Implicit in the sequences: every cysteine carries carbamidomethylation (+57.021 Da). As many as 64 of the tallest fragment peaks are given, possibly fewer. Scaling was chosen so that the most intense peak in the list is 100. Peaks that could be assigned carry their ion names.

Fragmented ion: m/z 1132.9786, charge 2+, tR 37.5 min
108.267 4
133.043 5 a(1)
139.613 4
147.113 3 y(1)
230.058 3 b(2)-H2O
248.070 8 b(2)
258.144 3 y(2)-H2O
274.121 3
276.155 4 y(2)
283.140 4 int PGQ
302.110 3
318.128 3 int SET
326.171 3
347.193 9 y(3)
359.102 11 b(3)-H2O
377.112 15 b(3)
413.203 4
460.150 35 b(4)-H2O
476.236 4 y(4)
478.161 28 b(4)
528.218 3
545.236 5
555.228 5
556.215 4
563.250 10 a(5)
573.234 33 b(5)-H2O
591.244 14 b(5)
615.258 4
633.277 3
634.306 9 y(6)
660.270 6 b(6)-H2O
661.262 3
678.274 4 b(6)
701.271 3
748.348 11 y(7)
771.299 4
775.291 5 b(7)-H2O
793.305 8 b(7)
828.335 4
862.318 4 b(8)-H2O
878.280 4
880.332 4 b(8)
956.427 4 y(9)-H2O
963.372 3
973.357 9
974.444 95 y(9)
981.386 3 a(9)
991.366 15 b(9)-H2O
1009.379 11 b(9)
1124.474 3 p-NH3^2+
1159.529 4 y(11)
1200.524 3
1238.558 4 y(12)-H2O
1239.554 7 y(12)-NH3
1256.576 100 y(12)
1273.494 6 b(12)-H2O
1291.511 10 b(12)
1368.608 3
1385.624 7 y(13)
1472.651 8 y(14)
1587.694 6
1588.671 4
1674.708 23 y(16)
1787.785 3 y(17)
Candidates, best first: {"CSETISDSEPGQPENGTEAEK": "99%"}
Calculated monoisotopic mass: 2263.9387 Da
Mass error: +1.8 ppm
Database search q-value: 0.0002
Observed mass: 2263.943 Da
Residues the ladder does not order: C1-S2, G11-Q12, P13-E14, G16-T17

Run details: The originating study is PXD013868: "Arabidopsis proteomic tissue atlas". The material is from Arabidopsis thaliana. Conditions of this sample: strain: Columbia-0; genotype: wild type. enzyme=trypsin. The spectra come from Q Exactive HF, and fragmentation was by HCD.